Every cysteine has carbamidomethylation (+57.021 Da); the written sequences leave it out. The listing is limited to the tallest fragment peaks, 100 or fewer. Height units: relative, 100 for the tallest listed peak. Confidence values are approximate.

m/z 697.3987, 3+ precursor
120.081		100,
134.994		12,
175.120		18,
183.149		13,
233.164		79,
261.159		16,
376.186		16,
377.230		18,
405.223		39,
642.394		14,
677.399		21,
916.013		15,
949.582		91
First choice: FLDTFLPLGHPPLPGSLLR - strong
Chemical formula: C101H156N24O24
Precursor error: +0.9 ppm
Share of listed intensity explained: 87%
Bonds covered: 6 of 18
Precursor neutral mass: 2089.174 Da
Annotated peaks:
* 120.081 = imm F
* 175.120 = y1
* 233.164 = a2
* 261.159 = b2
* 376.186 = b3
* 405.223 = internal-PLGH
* 642.394 = y6
* 677.399 = y13 2+
* 949.582 = y9

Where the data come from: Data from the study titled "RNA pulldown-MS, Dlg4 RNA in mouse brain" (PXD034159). Organism of origin: Mus musculus. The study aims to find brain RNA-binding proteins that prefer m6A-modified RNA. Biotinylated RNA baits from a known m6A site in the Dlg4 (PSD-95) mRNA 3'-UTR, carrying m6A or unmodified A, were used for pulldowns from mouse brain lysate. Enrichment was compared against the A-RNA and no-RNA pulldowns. Recorded for this sample: material: brain lysate; extract: RNA pulldown eluate (biotin elution). The digest was prepared with trypsin. The measurements were made on Q Exactive HF.